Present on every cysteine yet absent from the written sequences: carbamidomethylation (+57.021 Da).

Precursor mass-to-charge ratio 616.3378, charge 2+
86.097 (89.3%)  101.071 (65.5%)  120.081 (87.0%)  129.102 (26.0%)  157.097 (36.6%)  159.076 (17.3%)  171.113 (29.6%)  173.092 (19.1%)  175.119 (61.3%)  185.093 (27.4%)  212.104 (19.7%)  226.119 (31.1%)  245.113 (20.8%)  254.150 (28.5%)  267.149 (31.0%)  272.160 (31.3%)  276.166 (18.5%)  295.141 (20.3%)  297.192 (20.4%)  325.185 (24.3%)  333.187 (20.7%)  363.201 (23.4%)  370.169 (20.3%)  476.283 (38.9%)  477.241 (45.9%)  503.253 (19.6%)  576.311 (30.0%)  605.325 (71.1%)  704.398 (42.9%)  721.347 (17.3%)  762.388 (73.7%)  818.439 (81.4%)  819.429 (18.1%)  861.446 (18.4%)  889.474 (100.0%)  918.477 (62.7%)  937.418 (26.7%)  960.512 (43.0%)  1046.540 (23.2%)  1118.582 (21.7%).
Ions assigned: 175.119 = y1 +R, 276.166 = y2 +T, 363.201 = y3 +S, 476.283 = y4 +L, 605.325 = y5 +E, 704.398 = y6 +V, 818.439 = y7 +N, 889.474 = y8 +A, 960.512 = y9 +A, 1118.582 = y11 +GT, 171.113 = b2 +LG, 272.160 = b3 +T, 254.150 = b3-18, 325.185 = b4-18, 159.076 = internal GT, 173.092 = internal TA, 86.097 = L/I immonium
Peptide: LGTAANVELSTR
Confidence: high, 99%
Modifications: none
Molecular formula: C51H90N16O19
Mass error: +3.4 ppm
Backbone bonds with an ion: 11 of 11
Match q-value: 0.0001
Source protein: Ig domain protein (MXAN_5098, Q1D271)
Taxon: Myxococcus xanthus
Observed mass: 1230.661 Da
Residues the ladder does not order: none
Probable co-eluting peptide: SPQGVWVGTSGR (2+, m/z 615.82): 185.093 = b2, 477.241 = y5, 576.311 = y6, 762.388 = y7, 918.477 = y9, 1046.540 = y10

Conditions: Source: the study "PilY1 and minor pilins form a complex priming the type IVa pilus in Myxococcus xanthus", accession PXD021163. The sample derives from Myxococcus xanthus DK 1622. The digest was prepared with trypsin. The peptides were measured on Q Exactive.